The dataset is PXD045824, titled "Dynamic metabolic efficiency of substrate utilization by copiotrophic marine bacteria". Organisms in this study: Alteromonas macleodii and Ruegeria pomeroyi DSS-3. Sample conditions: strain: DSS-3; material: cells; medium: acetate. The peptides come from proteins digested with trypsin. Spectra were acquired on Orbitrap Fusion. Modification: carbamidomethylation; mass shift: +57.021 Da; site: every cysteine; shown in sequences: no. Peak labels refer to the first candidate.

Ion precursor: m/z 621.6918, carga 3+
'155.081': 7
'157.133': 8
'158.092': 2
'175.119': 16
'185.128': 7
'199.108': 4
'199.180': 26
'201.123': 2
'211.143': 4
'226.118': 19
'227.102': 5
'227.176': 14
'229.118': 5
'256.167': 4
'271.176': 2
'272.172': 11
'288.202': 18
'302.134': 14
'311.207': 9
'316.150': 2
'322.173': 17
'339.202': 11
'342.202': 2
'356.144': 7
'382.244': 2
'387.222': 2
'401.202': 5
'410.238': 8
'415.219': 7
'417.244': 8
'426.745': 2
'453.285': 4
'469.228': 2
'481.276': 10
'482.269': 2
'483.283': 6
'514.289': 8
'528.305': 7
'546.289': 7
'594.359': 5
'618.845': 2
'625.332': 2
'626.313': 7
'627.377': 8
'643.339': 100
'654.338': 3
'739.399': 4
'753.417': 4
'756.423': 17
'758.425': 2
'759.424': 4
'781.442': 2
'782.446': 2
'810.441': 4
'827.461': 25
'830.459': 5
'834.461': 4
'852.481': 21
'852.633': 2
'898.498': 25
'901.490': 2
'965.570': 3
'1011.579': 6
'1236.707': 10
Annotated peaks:
mz,ion
155.081,internal-PG
157.133,internal-AI-CO
158.092,y1-NH3
175.119,y1
185.128,internal-AI
199.108,internal-PE-CO
199.180,a2
201.123,internal-LS
211.143,internal-LP
226.118,internal-PGA
227.102,internal-PE
227.176,b2
256.167,internal-AIA
271.176,y2-NH3
288.202,y2
302.134,internal-SDV
316.150,internal-LSD
322.173,y5²⁺
339.202,internal-PGAI
356.144,internal-PEE
401.202,internal-SDVV
410.238,internal-PGAIA
415.219,internal-LSDV
417.244,y3
469.228,internal-LPEE
481.276,internal-PGAIAA
528.305,b5
546.289,y4
618.845,y12²⁺
625.332,y5-H2O
626.313,y5-NH3
627.377,b6
643.339,y5
739.399,y6-NH3
756.423,y6
781.442,b8
810.441,y7-NH3
827.461,y7
834.461,b9-H2O
852.481,b9
898.498,y8
965.570,b10
1011.579,y9
1236.707,y12
Leading candidate: ILSDVVPGAIAALPEELR
Confidence: near certain
Alternative assignments: none
Modified residues: none
Formula: C84H143N21O26
Theoretical neutral mass: 1862.0513 Da
Error: +1.2 ppm
Cleavages seen: 13 of 17
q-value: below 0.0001
Protein match: UDP-N-acetylglucosamine--N-acetylmuramyl-(pentapeptide) pyrophosphoryl-undecaprenol N-acetylglucosamine transferase (murG, Q5LU63)
Neutral mass: 1862.054 Da
Stretches of unproven order: S3-V5, P7-G8